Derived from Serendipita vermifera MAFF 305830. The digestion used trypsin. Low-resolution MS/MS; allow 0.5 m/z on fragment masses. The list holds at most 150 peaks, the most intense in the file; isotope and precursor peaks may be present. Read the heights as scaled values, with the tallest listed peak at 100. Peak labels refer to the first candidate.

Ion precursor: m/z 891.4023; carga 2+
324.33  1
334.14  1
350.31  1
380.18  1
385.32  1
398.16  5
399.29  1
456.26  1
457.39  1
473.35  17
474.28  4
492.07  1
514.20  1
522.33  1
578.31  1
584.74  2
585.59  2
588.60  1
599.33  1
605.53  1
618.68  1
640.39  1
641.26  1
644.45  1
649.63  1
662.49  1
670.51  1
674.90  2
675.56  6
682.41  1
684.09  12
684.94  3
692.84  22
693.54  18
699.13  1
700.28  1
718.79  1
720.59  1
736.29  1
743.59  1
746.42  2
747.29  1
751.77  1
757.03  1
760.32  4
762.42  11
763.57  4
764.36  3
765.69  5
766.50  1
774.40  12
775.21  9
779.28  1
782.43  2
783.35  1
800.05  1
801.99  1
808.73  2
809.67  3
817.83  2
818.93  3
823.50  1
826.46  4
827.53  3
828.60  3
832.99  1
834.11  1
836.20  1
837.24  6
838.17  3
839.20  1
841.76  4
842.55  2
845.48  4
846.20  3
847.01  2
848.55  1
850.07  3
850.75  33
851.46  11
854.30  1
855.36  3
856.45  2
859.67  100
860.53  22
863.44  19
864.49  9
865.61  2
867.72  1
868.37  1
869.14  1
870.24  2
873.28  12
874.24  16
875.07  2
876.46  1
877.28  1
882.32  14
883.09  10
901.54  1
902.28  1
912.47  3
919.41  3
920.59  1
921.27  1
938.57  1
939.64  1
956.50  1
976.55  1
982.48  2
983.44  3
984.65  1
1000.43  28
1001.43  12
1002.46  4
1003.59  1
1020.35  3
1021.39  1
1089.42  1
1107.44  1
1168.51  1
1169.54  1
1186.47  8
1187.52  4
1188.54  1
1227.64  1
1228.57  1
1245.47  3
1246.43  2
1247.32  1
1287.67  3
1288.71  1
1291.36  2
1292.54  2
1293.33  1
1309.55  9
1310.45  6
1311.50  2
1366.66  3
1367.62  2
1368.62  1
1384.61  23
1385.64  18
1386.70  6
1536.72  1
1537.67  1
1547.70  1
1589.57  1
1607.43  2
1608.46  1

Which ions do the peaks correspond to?
398.16,b3+
399.29,b3+ 13C
473.35,y4+
474.28,y4+ 13C
675.56,y6+
684.09,y12-H2O++
692.84,y12++
762.42,y7+
763.57,y7+ 13C
774.40,y13++
817.83,y14++
845.48,y8-H2O+
863.44,y8+
864.49,y8+ 13C
882.32,parent-H2O++
919.41,b7+
920.59,b7+ 13C
982.48,y9-H2O+
983.44,y9-NH3+
1000.43,y9+
1001.43,y9+ 13C
1020.35,b8+
1021.39,b8+ 13C
1186.47,y10+
1187.52,y10+ 13C
1287.67,y11+
1288.71,y11+ 13C
1309.55,b11+
1310.45,b11+ 13C
1366.66,y12-H2O+
1367.62,y12-H2O+ 13C
1384.61,y12+
1385.64,y12+ 13C

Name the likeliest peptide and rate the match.
M(ox)SYPTWHTSSDNIAR (99%)

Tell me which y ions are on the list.
y4, y6, y7, y8, y9, y10, y11, y12, y13 and y14.

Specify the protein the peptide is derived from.
Glycoside hydrolase family 5 protein (M408DRAFT_327240, A0A0C2XSA6), residues 182 to 196.

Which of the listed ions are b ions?
b3, b7, b8 and b11.